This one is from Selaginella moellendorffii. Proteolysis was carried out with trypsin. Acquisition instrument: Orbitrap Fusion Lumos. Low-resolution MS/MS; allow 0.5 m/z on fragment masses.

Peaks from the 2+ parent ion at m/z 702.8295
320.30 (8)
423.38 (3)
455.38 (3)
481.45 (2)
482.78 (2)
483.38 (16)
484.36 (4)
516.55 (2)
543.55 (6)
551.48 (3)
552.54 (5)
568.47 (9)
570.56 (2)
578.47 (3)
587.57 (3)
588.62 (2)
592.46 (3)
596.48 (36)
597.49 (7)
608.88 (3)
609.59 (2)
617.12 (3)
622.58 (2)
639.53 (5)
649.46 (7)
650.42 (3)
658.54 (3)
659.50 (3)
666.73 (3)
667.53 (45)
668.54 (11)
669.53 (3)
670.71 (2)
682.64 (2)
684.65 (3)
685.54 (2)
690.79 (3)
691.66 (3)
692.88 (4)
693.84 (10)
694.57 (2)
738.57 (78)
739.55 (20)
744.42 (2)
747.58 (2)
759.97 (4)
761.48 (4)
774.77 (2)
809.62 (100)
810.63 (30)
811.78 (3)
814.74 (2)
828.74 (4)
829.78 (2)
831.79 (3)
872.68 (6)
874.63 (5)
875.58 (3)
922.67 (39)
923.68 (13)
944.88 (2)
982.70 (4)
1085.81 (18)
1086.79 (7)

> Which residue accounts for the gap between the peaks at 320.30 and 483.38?
The gap equals 163.08 and corresponds to tyrosine (Y), which has a residue mass of 163.06.

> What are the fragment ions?
y3 (423.38) | y4 (570.56) | y6 (738.57) | y7 (809.62) | y8 (922.67) | y9 (1085.81) | b3 (320.30) | b4 (483.38) | b5 (596.48) | b6 (667.53) | b9 (982.70) | y4-H2O (552.54) | b5-H2O (578.47) | b6-H2O (649.46) | a4 (455.38) | a5 (568.47) | a6 (639.53) | p-H2O++ (693.84) | b4 13C (484.36) | b5 13C (597.49) | b6-H2O 13C (650.42) | b6 13C (668.54) | y6 13C (739.55) | y7 13C (810.63) | y8 13C (923.68) | y9 13C (1086.79)

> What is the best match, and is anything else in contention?
- DGFYIAPAFM[Oxidation]EK [very strong]